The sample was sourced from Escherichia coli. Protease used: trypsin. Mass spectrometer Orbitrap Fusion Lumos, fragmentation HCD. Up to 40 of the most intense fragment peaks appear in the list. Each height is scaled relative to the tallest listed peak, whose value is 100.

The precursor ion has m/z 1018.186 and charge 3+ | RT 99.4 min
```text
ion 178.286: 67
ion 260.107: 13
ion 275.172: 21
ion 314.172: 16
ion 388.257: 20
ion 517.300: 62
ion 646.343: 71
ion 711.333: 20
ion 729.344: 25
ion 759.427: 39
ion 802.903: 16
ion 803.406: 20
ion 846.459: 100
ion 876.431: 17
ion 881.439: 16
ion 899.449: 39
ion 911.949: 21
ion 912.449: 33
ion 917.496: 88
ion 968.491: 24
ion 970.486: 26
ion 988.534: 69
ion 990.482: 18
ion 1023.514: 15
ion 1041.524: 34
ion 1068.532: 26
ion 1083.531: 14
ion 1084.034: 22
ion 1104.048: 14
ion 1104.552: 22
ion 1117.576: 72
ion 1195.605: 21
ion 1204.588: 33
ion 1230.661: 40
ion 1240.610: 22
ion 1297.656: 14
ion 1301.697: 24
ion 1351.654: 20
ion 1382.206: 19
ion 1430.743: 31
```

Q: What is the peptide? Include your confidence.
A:
#1 EVGEATAAGLAAYFGTLEALEAASIEELQK, 99%

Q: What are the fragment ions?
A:
- 275.172: y2
- 388.257: y3
- 517.300: y4
- 646.343: y5
- 759.427: y6
- 846.459: y7
- 917.496: y8
- 988.534: y9
- 1117.576: y10
- 1230.661: y11
- 1301.697: y12
- 1430.743: y13
- 729.344: b8
- 899.449: b10
- 970.486: b11
- 1041.524: b12
- 1204.588: b13
- 1351.654: b14
- 711.333: b8-18
- 881.439: b10-18
- 1023.514: b12-18
- 314.172: int LEA